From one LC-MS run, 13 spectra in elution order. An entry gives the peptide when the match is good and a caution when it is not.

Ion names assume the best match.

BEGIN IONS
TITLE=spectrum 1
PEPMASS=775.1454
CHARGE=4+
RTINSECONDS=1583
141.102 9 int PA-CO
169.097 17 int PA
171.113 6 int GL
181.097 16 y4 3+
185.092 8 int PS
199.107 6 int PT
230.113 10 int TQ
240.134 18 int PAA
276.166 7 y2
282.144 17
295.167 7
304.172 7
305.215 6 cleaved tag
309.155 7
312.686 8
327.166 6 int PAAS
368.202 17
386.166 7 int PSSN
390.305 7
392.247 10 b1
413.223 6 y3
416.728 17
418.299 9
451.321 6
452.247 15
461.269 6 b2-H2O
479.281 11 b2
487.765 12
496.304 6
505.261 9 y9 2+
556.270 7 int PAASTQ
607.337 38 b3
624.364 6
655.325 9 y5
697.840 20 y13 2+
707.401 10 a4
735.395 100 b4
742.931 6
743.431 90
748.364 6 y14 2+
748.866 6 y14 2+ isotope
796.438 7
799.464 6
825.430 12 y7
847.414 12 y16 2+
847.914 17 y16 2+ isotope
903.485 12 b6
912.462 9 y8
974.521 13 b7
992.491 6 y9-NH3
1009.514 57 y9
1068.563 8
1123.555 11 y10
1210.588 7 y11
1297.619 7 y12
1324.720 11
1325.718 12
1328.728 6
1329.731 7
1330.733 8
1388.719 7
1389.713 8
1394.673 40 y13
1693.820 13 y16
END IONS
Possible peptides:
1. [+304.2071]-SSQQPAASTQLPTTPSSNPSGLNQHTR selected as M+1 | 95%

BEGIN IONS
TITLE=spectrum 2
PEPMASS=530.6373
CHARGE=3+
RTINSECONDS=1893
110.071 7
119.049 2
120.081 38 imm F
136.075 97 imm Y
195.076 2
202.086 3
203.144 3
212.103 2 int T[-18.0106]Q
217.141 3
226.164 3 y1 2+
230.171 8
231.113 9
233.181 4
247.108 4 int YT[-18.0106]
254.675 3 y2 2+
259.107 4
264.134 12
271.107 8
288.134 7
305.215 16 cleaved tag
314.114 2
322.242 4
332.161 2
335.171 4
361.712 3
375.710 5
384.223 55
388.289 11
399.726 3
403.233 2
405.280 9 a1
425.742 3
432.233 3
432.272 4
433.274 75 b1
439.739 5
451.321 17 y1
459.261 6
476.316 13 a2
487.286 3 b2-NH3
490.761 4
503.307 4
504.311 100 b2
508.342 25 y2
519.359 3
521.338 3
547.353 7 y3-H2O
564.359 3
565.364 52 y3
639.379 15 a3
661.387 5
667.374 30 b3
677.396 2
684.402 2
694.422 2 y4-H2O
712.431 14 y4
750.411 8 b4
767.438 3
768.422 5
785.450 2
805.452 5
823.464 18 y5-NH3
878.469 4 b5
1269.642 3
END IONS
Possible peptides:
1. [+304.2071]-QAYT[-18.0106]QFGGK[+304.2071] | 85%

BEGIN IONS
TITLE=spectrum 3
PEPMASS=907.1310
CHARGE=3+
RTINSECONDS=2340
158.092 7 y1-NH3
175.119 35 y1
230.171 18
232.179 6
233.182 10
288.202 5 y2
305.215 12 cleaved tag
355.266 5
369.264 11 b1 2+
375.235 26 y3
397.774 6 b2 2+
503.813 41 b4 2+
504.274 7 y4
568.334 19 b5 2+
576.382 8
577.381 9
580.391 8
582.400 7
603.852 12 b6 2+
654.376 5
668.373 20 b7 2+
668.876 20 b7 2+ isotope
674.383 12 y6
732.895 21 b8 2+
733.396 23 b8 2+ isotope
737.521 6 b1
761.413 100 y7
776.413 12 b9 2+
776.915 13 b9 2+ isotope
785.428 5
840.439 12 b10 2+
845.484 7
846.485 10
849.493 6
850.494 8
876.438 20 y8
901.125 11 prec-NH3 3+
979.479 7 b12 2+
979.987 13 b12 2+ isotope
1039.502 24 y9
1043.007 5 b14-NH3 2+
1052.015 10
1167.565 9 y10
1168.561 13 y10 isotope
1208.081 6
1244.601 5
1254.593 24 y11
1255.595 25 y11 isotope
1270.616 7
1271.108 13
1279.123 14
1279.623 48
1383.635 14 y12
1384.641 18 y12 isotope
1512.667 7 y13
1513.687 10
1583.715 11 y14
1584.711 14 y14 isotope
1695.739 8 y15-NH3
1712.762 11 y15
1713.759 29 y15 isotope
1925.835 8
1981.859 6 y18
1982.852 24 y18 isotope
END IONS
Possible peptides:
1. [+304.2071]-K[+304.2071]GPDEAEESQYDSGIESLR selected as M+1 | 90%

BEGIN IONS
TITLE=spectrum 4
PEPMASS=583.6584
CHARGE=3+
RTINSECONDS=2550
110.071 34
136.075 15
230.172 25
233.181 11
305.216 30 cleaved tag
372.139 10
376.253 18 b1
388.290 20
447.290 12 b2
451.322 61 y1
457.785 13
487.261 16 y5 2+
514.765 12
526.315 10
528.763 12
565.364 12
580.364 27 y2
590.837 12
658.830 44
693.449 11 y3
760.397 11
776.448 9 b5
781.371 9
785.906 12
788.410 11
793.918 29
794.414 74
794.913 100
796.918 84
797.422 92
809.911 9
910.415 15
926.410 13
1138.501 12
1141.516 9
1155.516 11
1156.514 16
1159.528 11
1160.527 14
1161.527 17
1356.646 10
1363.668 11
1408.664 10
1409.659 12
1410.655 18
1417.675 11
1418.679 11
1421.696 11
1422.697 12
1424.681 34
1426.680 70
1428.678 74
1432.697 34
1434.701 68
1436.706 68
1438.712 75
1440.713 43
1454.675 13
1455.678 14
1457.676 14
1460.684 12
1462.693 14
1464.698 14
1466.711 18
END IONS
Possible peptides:
1. [+304.2071]-AALSEEELEK[+304.2071], carrying a sodium ion in place of a proton (+21.982 Da) at an undetermined site | 40%

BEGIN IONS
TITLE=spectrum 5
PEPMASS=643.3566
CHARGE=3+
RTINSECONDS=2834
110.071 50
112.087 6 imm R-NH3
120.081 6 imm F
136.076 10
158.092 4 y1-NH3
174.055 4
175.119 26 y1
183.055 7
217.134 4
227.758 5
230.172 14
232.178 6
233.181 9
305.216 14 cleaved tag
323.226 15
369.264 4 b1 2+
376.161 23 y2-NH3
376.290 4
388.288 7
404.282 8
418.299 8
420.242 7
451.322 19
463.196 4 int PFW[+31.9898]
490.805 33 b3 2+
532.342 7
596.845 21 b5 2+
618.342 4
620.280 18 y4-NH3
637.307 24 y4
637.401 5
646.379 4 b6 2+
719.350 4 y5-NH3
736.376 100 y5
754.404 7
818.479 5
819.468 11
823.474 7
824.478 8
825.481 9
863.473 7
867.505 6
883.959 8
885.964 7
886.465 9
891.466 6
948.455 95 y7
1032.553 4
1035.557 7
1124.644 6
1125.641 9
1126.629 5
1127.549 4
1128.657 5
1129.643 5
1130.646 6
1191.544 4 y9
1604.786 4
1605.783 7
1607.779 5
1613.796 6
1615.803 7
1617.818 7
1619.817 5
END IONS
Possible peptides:
1. [+304.2071]-K[+304.2071]QDPDVPFW[+31.9898]R | 90%

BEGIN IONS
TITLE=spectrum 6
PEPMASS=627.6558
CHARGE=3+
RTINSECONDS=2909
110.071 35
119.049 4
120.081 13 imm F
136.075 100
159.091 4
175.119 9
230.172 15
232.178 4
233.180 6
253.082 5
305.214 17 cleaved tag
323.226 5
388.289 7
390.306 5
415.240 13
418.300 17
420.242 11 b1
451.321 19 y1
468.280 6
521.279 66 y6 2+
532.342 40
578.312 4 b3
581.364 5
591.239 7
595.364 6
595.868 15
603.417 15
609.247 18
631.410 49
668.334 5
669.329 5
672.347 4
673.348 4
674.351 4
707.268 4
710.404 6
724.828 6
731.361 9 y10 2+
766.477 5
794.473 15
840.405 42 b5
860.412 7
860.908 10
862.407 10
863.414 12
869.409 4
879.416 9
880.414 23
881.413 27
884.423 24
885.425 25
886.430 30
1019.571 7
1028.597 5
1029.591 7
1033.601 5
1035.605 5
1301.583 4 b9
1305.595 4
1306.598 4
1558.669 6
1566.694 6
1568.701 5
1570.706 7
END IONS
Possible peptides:
1. [+304.2071]-DGTFDPDNLEK[+304.2071], carrying a sodium ion in place of a proton (+21.982 Da) at an undetermined site | 90%

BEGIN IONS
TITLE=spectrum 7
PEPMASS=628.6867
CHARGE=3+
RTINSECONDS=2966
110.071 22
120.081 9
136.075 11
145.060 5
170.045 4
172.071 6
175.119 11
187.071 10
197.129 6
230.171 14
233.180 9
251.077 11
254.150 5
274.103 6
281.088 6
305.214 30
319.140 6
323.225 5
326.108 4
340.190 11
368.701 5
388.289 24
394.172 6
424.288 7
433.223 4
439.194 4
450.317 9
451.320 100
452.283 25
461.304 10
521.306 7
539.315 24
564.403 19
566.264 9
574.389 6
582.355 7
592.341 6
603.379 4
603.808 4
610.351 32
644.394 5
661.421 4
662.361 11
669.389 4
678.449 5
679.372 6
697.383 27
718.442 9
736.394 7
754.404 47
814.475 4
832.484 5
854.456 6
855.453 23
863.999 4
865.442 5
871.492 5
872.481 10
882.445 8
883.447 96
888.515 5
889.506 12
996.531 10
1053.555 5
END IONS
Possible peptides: none found

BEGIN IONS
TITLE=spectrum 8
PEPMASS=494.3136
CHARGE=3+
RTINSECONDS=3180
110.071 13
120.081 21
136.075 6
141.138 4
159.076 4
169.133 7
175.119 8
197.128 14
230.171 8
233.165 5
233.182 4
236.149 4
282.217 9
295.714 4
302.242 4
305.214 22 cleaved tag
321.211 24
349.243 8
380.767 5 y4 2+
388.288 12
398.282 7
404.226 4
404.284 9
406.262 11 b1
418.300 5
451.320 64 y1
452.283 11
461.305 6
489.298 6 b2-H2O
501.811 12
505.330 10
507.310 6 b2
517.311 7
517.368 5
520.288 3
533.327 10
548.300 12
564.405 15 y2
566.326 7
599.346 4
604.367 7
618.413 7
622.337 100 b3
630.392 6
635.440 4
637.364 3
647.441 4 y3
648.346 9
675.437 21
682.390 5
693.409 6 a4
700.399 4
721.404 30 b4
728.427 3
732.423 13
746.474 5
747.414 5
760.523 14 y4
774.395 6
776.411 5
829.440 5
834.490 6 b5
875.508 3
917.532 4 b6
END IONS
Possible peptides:
1. [+304.2071]-TTDVLT[-18.0106]IK[+304.2071] | 90%

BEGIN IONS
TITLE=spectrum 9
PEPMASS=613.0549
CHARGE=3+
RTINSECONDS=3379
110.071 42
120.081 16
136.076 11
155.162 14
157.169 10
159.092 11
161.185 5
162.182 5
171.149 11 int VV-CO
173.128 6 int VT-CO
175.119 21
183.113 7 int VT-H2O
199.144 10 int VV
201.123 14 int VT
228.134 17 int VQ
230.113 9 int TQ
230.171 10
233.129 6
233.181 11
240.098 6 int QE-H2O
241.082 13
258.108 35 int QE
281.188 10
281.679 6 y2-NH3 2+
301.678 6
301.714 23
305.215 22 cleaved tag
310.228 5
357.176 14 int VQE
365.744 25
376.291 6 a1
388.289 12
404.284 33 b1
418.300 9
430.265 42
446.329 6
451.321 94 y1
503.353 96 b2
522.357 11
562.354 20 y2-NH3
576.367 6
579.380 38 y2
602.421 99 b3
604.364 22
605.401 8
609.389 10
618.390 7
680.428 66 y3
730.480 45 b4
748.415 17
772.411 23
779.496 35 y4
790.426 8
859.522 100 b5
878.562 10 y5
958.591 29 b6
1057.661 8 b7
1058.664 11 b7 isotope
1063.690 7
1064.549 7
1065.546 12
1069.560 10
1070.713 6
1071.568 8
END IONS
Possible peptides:
1. [+304.2071]-VVVQEVVVTQK[+304.2071] selected as M+1 | 99%

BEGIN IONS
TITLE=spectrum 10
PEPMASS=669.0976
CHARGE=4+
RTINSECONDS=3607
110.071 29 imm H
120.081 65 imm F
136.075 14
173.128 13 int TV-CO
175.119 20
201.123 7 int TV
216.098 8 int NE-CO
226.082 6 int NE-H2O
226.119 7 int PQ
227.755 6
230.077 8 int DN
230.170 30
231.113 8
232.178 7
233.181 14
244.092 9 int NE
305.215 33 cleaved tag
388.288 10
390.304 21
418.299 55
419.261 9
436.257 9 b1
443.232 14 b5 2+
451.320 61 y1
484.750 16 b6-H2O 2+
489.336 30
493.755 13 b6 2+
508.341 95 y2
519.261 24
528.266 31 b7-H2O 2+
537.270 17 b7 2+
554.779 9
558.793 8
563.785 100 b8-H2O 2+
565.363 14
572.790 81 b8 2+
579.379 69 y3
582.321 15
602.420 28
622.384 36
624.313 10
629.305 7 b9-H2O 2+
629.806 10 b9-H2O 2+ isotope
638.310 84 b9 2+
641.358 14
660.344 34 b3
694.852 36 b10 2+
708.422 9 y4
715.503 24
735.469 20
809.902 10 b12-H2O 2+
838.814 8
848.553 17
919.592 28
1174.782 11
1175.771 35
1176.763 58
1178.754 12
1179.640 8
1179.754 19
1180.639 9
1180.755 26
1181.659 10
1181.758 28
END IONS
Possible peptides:
1. [+304.2071]-MHSPQTSAMLFTVDNEAGK[+304.2071] selected as M+1 | 98%

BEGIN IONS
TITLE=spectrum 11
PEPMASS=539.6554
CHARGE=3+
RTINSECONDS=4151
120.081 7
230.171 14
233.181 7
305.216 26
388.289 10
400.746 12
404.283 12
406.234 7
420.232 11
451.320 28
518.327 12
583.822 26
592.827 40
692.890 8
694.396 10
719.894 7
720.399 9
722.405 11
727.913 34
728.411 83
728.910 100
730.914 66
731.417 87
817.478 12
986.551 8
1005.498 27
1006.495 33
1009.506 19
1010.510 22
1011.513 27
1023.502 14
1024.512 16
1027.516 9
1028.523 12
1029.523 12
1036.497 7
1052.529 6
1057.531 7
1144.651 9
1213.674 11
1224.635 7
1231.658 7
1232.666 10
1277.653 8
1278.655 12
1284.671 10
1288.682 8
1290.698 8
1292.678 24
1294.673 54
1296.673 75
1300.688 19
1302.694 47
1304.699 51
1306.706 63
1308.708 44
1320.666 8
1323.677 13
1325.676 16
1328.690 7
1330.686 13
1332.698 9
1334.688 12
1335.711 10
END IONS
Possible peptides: no peptide assigned

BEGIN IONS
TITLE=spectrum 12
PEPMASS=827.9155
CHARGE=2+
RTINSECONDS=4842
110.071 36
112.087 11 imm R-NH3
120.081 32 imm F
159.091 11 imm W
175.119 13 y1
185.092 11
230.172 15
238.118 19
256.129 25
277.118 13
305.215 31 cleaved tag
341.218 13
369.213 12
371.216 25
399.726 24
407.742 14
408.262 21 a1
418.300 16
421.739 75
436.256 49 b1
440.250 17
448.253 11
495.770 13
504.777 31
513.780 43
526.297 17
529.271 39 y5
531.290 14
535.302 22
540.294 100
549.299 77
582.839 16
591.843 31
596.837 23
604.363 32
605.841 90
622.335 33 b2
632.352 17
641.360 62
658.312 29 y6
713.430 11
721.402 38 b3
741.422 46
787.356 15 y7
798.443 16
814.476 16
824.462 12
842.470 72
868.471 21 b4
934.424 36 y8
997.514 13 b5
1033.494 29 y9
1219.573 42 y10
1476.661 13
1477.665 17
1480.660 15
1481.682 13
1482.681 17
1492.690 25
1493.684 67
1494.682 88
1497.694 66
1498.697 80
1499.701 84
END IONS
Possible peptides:
1. [+304.2071]-MWVFEETVN[-17.0265]GR | 70%

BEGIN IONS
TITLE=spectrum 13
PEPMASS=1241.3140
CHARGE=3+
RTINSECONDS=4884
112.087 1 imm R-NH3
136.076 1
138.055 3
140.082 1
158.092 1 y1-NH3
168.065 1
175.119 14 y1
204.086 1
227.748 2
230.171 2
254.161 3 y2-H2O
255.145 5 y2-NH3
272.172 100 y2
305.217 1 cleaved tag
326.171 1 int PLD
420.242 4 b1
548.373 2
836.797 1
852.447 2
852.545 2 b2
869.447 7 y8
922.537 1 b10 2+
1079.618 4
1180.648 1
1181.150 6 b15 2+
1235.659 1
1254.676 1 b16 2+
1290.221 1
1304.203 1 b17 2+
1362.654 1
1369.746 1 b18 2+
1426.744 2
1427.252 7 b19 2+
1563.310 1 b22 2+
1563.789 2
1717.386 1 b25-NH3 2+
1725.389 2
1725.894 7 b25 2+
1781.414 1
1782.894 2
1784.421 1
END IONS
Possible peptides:
1. [+304.2071]-DK[+304.2071]PVQIRPWN[+0.9840]LSDSDFVMDGSQPLDPR | 55%
2. [+304.2071]-DK[+304.2071]PVQ[+0.9840]IRPWNLSDSDFVMDGSQPLDPR | 15%
Same sequence; the site is what is uncertain.

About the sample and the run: This sample is of Homo sapiens origin. Sample conditions: material: cells. Cleavage enzyme: trypsin. Fragmentation by HCD.